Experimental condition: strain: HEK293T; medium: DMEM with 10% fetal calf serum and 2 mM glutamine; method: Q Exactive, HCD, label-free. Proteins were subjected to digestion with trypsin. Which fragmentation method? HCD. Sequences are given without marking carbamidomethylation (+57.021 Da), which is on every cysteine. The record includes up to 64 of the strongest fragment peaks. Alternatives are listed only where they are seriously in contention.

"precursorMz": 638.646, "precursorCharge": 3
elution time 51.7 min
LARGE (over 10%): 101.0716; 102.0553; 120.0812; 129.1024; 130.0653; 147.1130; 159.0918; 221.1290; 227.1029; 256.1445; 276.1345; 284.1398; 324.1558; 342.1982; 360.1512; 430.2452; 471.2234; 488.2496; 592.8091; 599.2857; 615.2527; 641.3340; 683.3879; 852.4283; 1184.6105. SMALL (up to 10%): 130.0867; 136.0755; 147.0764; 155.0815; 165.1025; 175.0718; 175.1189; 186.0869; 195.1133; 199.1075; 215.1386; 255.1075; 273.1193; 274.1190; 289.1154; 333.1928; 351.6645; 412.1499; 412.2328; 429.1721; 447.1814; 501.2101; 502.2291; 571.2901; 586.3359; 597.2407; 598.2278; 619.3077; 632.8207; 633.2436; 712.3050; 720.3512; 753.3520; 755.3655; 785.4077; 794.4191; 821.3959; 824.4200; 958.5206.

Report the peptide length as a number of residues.
Number of residues: 17.

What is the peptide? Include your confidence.
SSNASWPPEFQPGVPWK, 0.99

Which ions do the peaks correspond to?
147.1130 y1, 333.1928 y2, 430.2452 y3, 586.3359 y5, 683.3879 y6, 342.1982 y6++, 958.5206 y8, 1184.6105 y10, 592.8091 y10++, 641.3340 y11++, 175.0718 b2, 289.1154 b3, 360.1512 b4, 447.1814 b5, 129.1024 y1-H2O, 130.0867 y1-NH3, 412.2328 y3-H2O, 794.4191 y7-NH3, 632.8207 y11-NH3++, 429.1721 b5-H2O, 615.2527 b6-H2O, 712.3050 b7-H2O, 147.0764 a2, 155.0815 internal PG, 186.0869 internal NA, 195.1133 internal PP, 199.1075 internal PE-CO, 227.1029 internal PE, 255.1075 internal SNA-H2O, 256.1445 internal WP-CO, 273.1193 internal SNA, 274.1190 internal SW, 276.1345 internal FQ, 284.1398 internal WP, 324.1558 internal PPE, 471.2234 internal PPEF, 502.2291 internal PEFQ, 599.2857 internal PPEFQ, 101.0716 imm. Q, 102.0553 imm. E, 120.0812 imm. F, 159.0918 imm. W

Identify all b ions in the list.
b2, b3, b4 and b5.